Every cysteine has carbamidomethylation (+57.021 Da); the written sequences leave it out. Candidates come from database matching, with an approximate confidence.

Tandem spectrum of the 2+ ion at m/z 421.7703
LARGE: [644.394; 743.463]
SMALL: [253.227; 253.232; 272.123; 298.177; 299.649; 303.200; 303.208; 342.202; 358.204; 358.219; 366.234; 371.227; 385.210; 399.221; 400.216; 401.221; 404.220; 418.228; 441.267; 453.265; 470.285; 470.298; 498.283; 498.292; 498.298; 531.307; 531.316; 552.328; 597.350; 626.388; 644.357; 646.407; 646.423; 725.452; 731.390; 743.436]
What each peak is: y(3) +GVK = 303.200, y(4) +D = 418.228, y(5) +I = 531.316, y(6) +L = 644.394, y(7) +V = 743.463, y(4)-H2O = 400.216, y(6)-H2O = 626.388, y(7)-H2O = 725.452, int. DGV = 272.123, int. LID = 342.202, int. LIDG = 399.221, int. VLID = 441.267
Best match: VVLIDGVK (confidence 99%)
Formula: C39H71N9O11
Theoretical neutral mass: 841.5273 Da
Error: -1.5 ppm
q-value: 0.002
Neutral mass: 841.526 Da
Termini: one end was not made by the enzyme

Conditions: Sample organism: Caulobacter vibrioides. Recorded for this sample: material: whole cells (total protein fraction). For digestion, trypsin was used. The experiment used timsTOF Pro as its mass spectrometer.